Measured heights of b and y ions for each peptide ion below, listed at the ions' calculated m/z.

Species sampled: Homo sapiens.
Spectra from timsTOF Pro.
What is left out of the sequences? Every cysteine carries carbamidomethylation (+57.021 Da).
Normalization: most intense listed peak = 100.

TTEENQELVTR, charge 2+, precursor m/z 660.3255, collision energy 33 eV
(276.17,67.6) = y2
(375.24,37.0) = y3
(461.19,28.5) = b4
(488.32,38.8) = y4
(617.36,55.9) = y5
(703.29,20.6) = b6
(745.42,63.3) = y6
(832.33,23.5) = b7
(859.46,100.0) = y7
(945.42,19.9) = b8
(988.51,20.3) = y8
(1117.55,52.0) = y9
(1218.60,14.6) = y10

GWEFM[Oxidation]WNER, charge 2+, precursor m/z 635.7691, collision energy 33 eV
(244.11,63.8) = b2
(304.16,23.0) = y2
(373.15,25.3) = b3
(418.20,54.6) = y3
(520.22,42.5) = b4
(604.28,100.0) = y4
(667.25,42.5) = b5
(751.32,25.9) = y5
(898.39,43.7) = y6
(1027.43,46.0) = y7
(1096.42,20.1) = b8

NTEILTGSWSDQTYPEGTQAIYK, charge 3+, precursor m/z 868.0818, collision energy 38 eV
(310.18,28.2) = y2
(345.14,48.0) = b3
(458.22,57.6) = b4
(494.30,44.6) = y4
(503.76,100.0) = y9²⁺
(571.31,48.0) = b5
(585.30,79.6) = y10²⁺
(672.36,5.1) = b6
(723.40,43.5) = y6
(729.38,49.7) = b7
(780.43,41.8) = y7
(816.41,16.4) = b8
(909.47,50.8) = y8
(1006.52,88.1) = y9
(1016.47,87.0) = y18²⁺
(1073.01,48.0) = y19²⁺
(1089.52,28.8) = b10
(1169.58,39.0) = y10
(1204.55,20.3) = b11
(1270.63,36.2) = y11
(1596.72,32.8) = b14
(1600.75,11.9) = y14

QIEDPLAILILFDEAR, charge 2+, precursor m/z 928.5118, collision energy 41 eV
(486.22,29.8) = b4
(490.23,62.1) = y4
(637.29,79.1) = y5
(696.36,50.8) = b6
(750.38,21.8) = y6
(863.46,51.6) = y7
(880.48,100.0) = b8
(976.55,40.3) = y8
(1089.63,62.1) = y9
(1370.80,54.8) = y12

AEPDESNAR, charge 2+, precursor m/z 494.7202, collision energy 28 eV
(246.16,72.3) = y2
(447.23,41.4) = y4
(576.27,74.6) = y5
(691.30,100.0) = y6
(788.35,89.6) = y7

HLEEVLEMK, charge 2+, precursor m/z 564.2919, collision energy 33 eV
(251.15,63.3) = b2
(380.19,100.0) = b3
(509.24,11.1) = b4
(608.30,61.1) = b5
(721.39,10.0) = b6
(850.43,45.6) = b7
(877.43,70.0) = y7
(990.52,31.1) = y8